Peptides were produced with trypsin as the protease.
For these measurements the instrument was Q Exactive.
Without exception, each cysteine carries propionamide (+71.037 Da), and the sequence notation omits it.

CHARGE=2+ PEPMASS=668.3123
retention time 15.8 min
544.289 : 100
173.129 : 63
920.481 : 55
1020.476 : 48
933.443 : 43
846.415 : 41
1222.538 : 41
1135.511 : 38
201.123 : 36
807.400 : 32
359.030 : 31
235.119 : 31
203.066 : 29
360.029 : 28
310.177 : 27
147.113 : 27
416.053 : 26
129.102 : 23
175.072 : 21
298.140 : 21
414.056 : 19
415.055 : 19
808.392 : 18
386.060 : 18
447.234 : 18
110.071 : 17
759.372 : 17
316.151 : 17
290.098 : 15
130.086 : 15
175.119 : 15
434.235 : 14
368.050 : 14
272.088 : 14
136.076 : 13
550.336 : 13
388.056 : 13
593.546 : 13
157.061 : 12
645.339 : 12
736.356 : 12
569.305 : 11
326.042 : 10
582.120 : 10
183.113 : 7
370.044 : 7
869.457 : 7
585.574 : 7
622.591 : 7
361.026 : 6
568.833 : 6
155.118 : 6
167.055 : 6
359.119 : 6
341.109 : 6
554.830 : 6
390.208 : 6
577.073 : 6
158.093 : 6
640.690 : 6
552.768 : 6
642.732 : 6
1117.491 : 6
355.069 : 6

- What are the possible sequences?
  LSDSSSNTPHYK
Match probability: 99%
Competing matches: none

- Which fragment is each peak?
  y4 at 544.289; a2 at 173.129; y9 at 1020.476; y8 at 933.443; y7 at 846.415; y11 at 1222.538; y10 at 1135.511; b2 at 201.123; internal PH at 235.119; internal SD at 203.066; y2 at 310.177; y1 at 147.113; y1-H2O at 129.102; internal SS at 175.072; b3-H2O at 298.140; y3 at 447.234; imm. H at 110.071; y6 at 759.372; b3 at 316.151; internal SDS at 290.098; y1-NH3 at 130.086; internal SDS-H2O at 272.088; imm. Y at 136.076; internal SS-H2O at 157.061; y5 at 645.339; b2-H2O at 183.113; y10-H2O at 1117.491

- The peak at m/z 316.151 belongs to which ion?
  That's b3 at m/z 316.151, in other words the first 3 residues (LSD), charge 1+.

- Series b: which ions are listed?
  b2 and b3.

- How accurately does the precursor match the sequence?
  theoretical_mz=668.3124; error=-0.2 ppm.

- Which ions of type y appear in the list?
  y1, y2, y3, y4, y5, y6, y7, y8, y9, y10 and y11.